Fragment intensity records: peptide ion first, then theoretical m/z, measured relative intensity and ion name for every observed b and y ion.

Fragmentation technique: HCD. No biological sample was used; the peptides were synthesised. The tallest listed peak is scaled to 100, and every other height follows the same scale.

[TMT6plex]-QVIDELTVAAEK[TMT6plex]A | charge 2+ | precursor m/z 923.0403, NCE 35
(358.229 100) [b1]
(447.313 33) [y2]
(457.297 71) [b2]
(570.381 27) [b3]
(576.355 29) [y3]
(647.393 36) [y4]
(685.408 72) [b4]
(718.430 48) [y5]
(814.451 42) [b5]
(817.498 16) [y6]
(878.516 20) [b12 2+]
(918.546 31) [y7]
(927.535 26) [b6]
(1028.583 26) [b7]
(1031.630 18) [y8]
(1127.651 9) [b8]
(1160.672 22) [y9]
(1198.688 19) [b9]
(1275.699 26) [y10]
(1388.783 16) [y11]

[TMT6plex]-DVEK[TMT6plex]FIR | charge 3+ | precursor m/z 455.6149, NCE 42
(175.119 100) [y1]
(288.203 7) [y2]
(345.197 46) [b1]
(396.768 8) [y4 2+]
(435.271 9) [y3]
(444.266 30) [b2]
(461.290 6) [y5 2+]
(465.787 61) [b4 2+]
(510.824 17) [y6 2+]
(539.321 14) [b5 2+]
(573.308 29) [b3]

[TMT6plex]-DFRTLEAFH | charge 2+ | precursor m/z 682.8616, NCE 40
(156.077 100) [y1]
(303.145 8) [y2]
(345.197 19) [b1]
(374.182 2) [y3]
(375.211 2) [b4 2+]
(431.753 2) [b5 2+]
(492.266 2) [b2]
(496.274 16) [b6 2+]
(503.225 1) [y4]
(510.767 1) [y8 2+]
(531.793 5) [b7 2+]
(605.327 4) [b8 2+]
(648.367 3) [b3]
(991.541 6) [b6]
(1020.526 7) [y8]
(1062.578 3) [b7]
(1209.646 2) [b8]

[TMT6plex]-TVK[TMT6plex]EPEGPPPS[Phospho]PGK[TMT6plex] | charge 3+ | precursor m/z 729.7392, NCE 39
(265.679 2) [y3 2+]
(331.218 8) [b1]
(376.276 21) [y1]
(394.276 5) [b3 2+]
(430.286 5) [b2]
(433.297 6) [y2]
(446.231 8) [y6 2+]
(458.797 45) [b4 2+]
(507.323 4) [b5 2+]
(530.350 41) [y3]
(571.845 37) [b6 2+]
(600.355 62) [b7 2+]
(648.882 40) [b8 2+]
(697.408 100) [b9 2+]
(787.544 4) [b3]
(916.587 10) [b4]
(1142.682 5) [b6]
(1199.704 6) [b7]

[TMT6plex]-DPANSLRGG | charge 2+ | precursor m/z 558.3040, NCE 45
(133.061 4) [y2]
(289.162 6) [y3]
(345.197 58) [b1]
(402.246 5) [y4]
(442.250 8) [b2]
(489.278 4) [y5]
(513.287 19) [b3]
(603.321 4) [y6]
(627.330 22) [b4]
(674.358 7) [y7]
(714.362 16) [b5]
(771.411 100) [y8]

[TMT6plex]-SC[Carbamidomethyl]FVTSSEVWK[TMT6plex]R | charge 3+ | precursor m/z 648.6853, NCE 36
(175.119 100) [y1]
(317.202 29) [b1]
(359.732 6) [y3 2+]
(409.266 96) [y4 2+]
(473.787 10) [y5 2+]
(477.233 51) [b2]
(517.303 11) [y6 2+]
(560.819 9) [y7 2+]
(611.343 19) [y8 2+]
(624.301 72) [b3]
(660.877 19) [y9 2+]
(718.456 20) [y3]
(723.370 49) [b4]
(734.411 29) [y10 2+]
(814.427 33) [y11 2+]
(817.525 9) [y4]
(824.417 28) [b5]
(885.468 75) [b11 2+]
(911.449 11) [b6]
(946.567 10) [y5]
(998.481 15) [b7]
(1033.599 16) [y6]
(1120.631 30) [y7]
(1127.524 54) [b8]
(1221.679 48) [y8]
(1226.592 22) [b9]
(1320.747 24) [y9]

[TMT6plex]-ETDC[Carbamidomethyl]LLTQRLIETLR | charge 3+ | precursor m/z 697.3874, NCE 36
(175.119 100) [y1]
(288.203 8) [y2]
(359.213 18) [b1]
(389.251 41) [y3]
(450.785 3) [y7 2+]
(460.260 6) [b2]
(514.814 3) [y8 2+]
(518.293 19) [y4]
(565.338 4) [y9 2+]
(575.287 72) [b3]
(621.880 6) [y10 2+]
(631.377 24) [y5]
(673.850 27) [b9 2+]
(678.422 9) [y11 2+]
(730.392 16) [b10 2+]
(735.318 59) [b4]
(744.461 37) [y6]
(758.437 82) [y12 2+]
(786.935 19) [b11 2+]
(815.951 6) [y13 2+]
(848.402 55) [b5]
(851.456 63) [b12 2+]
(866.475 26) [y14 2+]
(901.980 39) [b13 2+]
(958.522 34) [b14 2+]
(961.486 30) [b6]
(1062.534 8) [b7]
(1190.592 4) [b8]

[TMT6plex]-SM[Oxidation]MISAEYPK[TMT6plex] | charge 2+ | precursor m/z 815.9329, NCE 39
(317.202 24) [b1]
(376.276 22) [y1]
(464.238 6) [b2]
(473.328 100) [y2]
(595.278 8) [b3]
(636.392 24) [y3]
(708.362 4) [b4]
(765.434 9) [y4]
(795.394 3) [b5]
(836.472 10) [y5]
(866.431 3) [b6]
(923.504 16) [y6]
(995.474 6) [b7]
(1036.588 6) [y7]
(1158.537 2) [b8]
(1167.628 2) [y8]

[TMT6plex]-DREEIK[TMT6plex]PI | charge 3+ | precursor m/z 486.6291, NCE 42
(132.102 3) [y1]
(229.155 100) [y2]
(251.153 16) [b2 2+]
(315.674 8) [b3 2+]
(345.197 17) [b1]
(380.195 43) [b4 2+]
(436.737 8) [b5 2+]
(501.298 5) [b2]
(557.345 10) [y7 2+]
(586.413 17) [y3]
(615.366 10) [b6 2+]
(630.341 4) [b3]
(759.383 18) [b4]
(872.468 16) [b5]

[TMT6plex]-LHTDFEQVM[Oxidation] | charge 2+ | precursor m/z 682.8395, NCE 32
(166.053 71) [y1]
(265.122 49) [y2]
(343.254 15) [b1]
(348.698 48) [b4 2+]
(393.180 3) [y3]
(422.232 29) [b5 2+]
(480.313 25) [b2]
(486.753 84) [b6 2+]
(550.782 100) [b7 2+]
(581.361 13) [b3]
(600.317 5) [b8 2+]
(696.388 74) [b4]
(843.456 28) [b5]
(972.499 81) [b6]
(1100.557 53) [b7]
(1199.626 8) [b8]